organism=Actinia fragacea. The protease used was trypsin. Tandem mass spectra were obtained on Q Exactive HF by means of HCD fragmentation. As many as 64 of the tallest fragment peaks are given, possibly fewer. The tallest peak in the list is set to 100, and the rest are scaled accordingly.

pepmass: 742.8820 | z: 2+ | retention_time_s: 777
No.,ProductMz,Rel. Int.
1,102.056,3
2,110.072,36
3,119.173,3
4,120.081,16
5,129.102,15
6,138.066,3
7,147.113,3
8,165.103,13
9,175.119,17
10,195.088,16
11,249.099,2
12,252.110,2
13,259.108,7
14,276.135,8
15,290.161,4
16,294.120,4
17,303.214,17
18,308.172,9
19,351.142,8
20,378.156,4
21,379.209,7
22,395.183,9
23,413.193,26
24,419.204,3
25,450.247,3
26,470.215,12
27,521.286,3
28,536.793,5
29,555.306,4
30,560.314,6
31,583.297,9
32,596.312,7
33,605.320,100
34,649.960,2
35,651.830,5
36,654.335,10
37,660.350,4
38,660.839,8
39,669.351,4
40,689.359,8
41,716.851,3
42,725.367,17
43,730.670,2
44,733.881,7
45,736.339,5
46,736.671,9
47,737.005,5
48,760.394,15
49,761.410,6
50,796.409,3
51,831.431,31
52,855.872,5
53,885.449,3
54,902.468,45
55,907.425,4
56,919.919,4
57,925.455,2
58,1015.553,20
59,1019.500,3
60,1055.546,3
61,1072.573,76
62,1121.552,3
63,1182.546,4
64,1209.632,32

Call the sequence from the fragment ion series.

The precursor sits at m/z 742.8820 with charge 2+, so the neutral mass is 1483.749 Da.

The y ions, taken from the C-terminus, build up from water plus a proton (19.018):
y1 175.119: +156.101 = R
y2 303.214: +128.095 = K
y4 560.314: +257.100 = a gap that may be A + W, or C(+57.02) + P, or E + Q (this step gives no order)
y5 689.359: +129.045 = E
y6 760.394: +71.035 = A
y7 831.431: +71.037 = A
y8 902.468: +71.037 = A
y9 1015.553: +113.085 = L/I
y10 1072.573: +57.020 = G
y11 1209.632: +137.059 = H
From the last y ion to the whole peptide (MH+): 275.12 = a gap that may be F + Q, or K + M(+15.99) (this step gives no order)

Here is the b series, read from the N-terminus and starting from a proton (1.007):
b2 276.135: +275.128 = a gap that may be F + Q, or K + M(+15.99) (this step gives no order)
b3 413.193: +137.058 = H
b4 470.215: +57.022 = G
b5 583.297: +113.082 = L/I
b6 654.335: +71.038 = A
b7 725.367: +71.032 = A
b8 796.409: +71.042 = A
b9 925.455: +129.046 = E
b11 1182.546: +257.091 = a gap that may be C(+57.02) + P, or E + Q (this step gives no order)
MH+ - H2O - last b ion: 284.20 = a gap that may be K + R (this step gives no order)

That gives <gap 275.128>HGLAAAE<gap 257.091>KR; these steps do not settle the rest. Mass does not tell L from I, so L stands for either.

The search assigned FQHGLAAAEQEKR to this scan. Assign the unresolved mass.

275.128 Da is FQ, whose residues add up to 275.127.
257.091 Da is QE, whose residues add up to 257.101.
The whole peptide comes to 1483.753 Da, against 1483.749 measured.

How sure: strong, 90%
Peak identities:
y1+	175.119
y2+	303.214
y4+	560.314
y5+	689.359
y6+	760.394
y7+	831.431
y8+	902.468
y9+	1015.553
y10+	1072.573
y10++	536.793
y11+	1209.632
y11++	605.320
y12++	669.351
b2+	276.135
b3+	413.193
b4+	470.215
b5+	583.297
b6+	654.335
b7+	725.367
b8+	796.409
b9+	925.455
b11+	1182.546
y8-NH3+	885.449
y10-NH3+	1055.546
y11-H2O++	596.312
y12-H2O++	660.350
y12-NH3++	660.839
b2-NH3+	259.108
b3-H2O+	395.183
a5+	555.306
parent-H2O++	733.881
int. HG	195.088
int. HGL	308.172
int. HGLA	379.209
Imm-E	102.056
Imm-H	110.072
Imm-F	120.081